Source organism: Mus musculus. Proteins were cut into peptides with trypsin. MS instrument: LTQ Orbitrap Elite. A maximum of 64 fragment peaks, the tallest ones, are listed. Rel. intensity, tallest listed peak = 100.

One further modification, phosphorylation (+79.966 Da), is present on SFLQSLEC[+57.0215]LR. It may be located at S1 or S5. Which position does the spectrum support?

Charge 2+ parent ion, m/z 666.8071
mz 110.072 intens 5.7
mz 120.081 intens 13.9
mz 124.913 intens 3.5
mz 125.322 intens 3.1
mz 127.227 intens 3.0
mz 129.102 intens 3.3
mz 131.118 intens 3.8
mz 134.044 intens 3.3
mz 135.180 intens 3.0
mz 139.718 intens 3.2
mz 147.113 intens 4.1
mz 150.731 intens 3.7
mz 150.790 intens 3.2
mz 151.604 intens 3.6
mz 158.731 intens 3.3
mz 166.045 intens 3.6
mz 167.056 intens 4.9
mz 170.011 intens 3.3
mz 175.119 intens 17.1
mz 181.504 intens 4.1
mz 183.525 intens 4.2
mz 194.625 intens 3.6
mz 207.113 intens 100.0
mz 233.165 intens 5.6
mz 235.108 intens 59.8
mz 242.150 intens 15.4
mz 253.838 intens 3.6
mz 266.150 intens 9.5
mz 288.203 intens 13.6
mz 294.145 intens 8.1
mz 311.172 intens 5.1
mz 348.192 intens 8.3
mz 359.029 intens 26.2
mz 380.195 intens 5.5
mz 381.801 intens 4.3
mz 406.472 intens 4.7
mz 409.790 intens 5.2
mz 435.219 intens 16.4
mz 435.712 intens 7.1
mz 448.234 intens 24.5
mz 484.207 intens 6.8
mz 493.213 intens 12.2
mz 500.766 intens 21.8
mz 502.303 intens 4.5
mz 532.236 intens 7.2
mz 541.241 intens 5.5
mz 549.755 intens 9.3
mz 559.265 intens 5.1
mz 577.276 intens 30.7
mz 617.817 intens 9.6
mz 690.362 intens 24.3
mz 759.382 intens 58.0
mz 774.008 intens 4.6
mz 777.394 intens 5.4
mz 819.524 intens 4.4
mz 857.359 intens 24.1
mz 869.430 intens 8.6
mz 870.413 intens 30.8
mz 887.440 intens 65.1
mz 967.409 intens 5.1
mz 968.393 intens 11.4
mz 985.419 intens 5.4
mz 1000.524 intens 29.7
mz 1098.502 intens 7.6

site: S5 | peptide: SFLQS[+79.9663]LEC[+57.0215]LR. Evidence: b2 at 235.108, y7++ at 493.213 and y6 at 857.359. Fits S5. Does not fit S1.

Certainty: 0.99
Assignments: 120.08 F immonium; 175.12 y1; 207.11 a2; 235.11 b2; 242.15 int(LQ); 288.20 y2; 348.19 b3; 380.20 y6-H3PO4++; 448.23 y3; 484.21 y7-H2O++; 493.21 y7++; 500.77 y8-H3PO4++; 541.24 y8-NH3++; 549.76 y8++; 559.27 y4-H2O; 577.28 y4; 617.82 precursor-H3PO4++; 690.36 y5; 759.38 y6-H3PO4; 857.36 y6; 887.44 y7-H3PO4; 967.41 y7-H2O; 968.39 y7-NH3; 985.42 y7; 1000.52 y8-H3PO4; 1098.50 y8